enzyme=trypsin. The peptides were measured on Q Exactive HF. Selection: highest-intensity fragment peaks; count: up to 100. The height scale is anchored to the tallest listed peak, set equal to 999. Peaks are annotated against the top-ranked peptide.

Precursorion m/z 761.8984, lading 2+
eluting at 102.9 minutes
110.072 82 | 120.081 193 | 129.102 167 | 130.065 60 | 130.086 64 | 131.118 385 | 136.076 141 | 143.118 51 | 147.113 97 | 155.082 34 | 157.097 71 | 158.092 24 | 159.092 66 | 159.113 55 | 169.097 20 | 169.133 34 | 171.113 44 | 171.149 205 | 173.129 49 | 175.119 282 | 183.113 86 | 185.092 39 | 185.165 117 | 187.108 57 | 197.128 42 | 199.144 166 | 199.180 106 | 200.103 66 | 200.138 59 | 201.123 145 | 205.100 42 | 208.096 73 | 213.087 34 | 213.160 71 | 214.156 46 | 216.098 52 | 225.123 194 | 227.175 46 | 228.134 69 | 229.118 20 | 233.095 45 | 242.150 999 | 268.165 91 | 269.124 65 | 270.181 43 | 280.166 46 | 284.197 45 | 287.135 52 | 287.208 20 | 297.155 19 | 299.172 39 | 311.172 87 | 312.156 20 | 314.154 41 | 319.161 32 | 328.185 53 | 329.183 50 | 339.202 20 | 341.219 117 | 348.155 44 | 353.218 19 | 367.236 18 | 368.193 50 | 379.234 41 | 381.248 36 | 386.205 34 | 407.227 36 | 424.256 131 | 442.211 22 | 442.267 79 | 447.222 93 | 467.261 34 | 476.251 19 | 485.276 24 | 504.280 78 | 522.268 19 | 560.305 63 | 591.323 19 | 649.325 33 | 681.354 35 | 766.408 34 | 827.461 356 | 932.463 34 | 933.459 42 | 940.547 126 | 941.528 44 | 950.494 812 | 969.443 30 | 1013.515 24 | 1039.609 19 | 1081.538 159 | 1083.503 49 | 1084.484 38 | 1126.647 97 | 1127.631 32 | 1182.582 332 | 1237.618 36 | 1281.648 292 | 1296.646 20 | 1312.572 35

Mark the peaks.
175.119 (y1), 504.280 (y4), 766.408 (y6), 950.494 (y8), 1081.538 (y9), 1182.582 (y10), 1281.648 (y11), 242.150 (b2), 341.219 (b3), 442.267 (b4), 158.092 (y1-17), 287.135 (y2-17), 933.459 (y8-17), 225.123 (b2-17), 424.256 (b4-18), 214.156 (a2), 157.097 (internal-PS-28), 159.113 (internal-VS-28), 169.097 (internal-VS-18), 173.129 (internal-VT-28), 183.113 (internal-VT-18), 185.092 (internal-PS), 187.108 (internal-VS), 200.138 (internal-QV-28), 201.123 (internal-VT), 205.100 (internal-TM-28), 228.134 (internal-QV), 233.095 (internal-TM), 311.172 (internal-QVT-18), 329.183 (internal-QVT), 348.155 (internal-PSY), 447.222 (internal-PSYV), 136.076 (Y immonium)

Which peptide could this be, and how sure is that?
LQVTMPSYVSLER
Conf.: 0.99

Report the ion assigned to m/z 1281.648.
m/z: 1281.648 | Ion: y11 | Description: the last 11 residues (VTMPSYVSLER), charge 1+

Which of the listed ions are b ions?
b2, b3 and b4.

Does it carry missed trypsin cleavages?
No missed cleavages.